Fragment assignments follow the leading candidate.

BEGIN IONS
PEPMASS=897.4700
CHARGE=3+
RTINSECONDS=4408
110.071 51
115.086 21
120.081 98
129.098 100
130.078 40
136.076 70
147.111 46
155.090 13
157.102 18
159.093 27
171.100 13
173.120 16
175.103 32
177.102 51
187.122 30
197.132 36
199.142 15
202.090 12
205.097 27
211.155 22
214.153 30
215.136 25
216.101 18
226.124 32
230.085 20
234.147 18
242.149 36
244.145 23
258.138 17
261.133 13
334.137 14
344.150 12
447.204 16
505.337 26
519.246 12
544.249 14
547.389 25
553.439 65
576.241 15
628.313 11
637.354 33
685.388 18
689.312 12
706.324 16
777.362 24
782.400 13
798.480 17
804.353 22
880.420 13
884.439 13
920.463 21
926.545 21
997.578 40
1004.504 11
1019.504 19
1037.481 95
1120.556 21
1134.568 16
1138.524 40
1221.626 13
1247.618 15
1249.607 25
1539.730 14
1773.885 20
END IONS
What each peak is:
b2-H2O++	120.081
immonium Y	136.076
y1	147.111
y2	234.147
y9++	519.246
b6	685.388
y6-NH3	689.312
y6	706.324
y7	777.362
b7	798.480
b8	926.545
b9	997.578
y9	1037.481
y10	1138.524
Assignment: KQLLSDLQALNSQLTPYADELN[Deamidated]SK, moderate, 80%

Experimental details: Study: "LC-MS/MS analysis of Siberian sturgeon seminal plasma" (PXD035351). organism=Acipenser baerii. Recorded for this sample: material: seminal plasma; treatment: LH-RH injection. Enzyme used for proteolysis: trypsin. MS used: Orbitrap Exploris 480.